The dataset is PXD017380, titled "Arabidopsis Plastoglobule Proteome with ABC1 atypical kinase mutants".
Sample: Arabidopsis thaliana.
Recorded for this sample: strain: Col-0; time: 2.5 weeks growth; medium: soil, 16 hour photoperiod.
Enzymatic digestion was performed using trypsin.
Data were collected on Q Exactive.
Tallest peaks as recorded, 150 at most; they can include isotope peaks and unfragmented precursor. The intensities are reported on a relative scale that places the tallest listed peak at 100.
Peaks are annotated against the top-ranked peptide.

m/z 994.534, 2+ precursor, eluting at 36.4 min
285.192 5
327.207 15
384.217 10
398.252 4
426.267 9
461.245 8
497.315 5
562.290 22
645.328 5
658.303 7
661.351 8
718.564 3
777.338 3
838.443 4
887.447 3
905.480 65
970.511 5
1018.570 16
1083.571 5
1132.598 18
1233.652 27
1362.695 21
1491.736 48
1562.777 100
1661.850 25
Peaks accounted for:
* 461.245 = y4
* 562.290 = y5
* 661.351 = y6
* 905.480 = y8
* 1018.570 = y9
* 1132.598 = y10
* 1233.652 = y11
* 1362.695 = y12
* 1491.736 = y13
* 1562.777 = y14
* 1661.850 = y15
* 327.207 = b4
* 426.267 = b5
* 497.315 = b6
* 1083.571 = b11
* 887.447 = y8-H2O
* 838.443 = b9-H2O
* 645.328 = int PFVTAE
Best match: IAAAVAEETNLPFVTAENK - 90%
Modifications: none
Elemental formula: C88H142N22O30
Calculated mass: 1987.0262 Da
Intensity explained: 92%
Bonds covered: 11 of 18
Neutral mass: 1987.053 Da
Order taken from the database: I1-A4, P12-F13, A16-K19